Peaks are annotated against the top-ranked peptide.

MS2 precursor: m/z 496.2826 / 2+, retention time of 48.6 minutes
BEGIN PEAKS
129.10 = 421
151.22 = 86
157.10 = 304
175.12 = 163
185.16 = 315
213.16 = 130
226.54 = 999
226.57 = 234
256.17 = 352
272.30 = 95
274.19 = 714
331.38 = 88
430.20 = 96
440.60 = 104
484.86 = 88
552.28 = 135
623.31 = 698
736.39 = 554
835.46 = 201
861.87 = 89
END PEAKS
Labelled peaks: 129.10 a_2, 157.10 b_2, 175.12 y_1, 185.16 int VI-CO, 213.16 int VI, 256.17 b_3, 274.19 y_2, 552.28 y_4, 623.31 y_5, 736.39 y_6, 835.46 y_7
Candidate: GVVIAYDVR
How sure: firm, 99%
Formula: C45H74N12O13; Monoisotopic mass: 990.5498 Da; Precursor mass error: +0.8 ppm; Share of listed intensity explained: 68%; Bonds covered: 6 of 8; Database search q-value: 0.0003; Protein: Phosphoglucomutase (SAMN02745226_01092, A0A1M7SMK2); Protein positions: 88-96; Organism: Fervidobacterium gondwanense; Stretches of unproven order: G1-V2, Y6-D7

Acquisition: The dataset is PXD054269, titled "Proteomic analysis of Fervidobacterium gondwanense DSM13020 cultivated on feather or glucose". Organism: Fervidobacterium gondwanense DSM 13020. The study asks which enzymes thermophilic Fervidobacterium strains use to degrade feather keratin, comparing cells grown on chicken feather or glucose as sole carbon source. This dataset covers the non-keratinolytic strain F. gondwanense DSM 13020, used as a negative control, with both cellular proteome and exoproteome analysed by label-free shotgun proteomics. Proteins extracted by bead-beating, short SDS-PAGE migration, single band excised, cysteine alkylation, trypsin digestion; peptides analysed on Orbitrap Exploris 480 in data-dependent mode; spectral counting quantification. Experimental condition: strain: DSM 13020; genome: CP126501. The protein sample was treated with trypsin for digestion. The mass spectrometer was Orbitrap Exploris 480.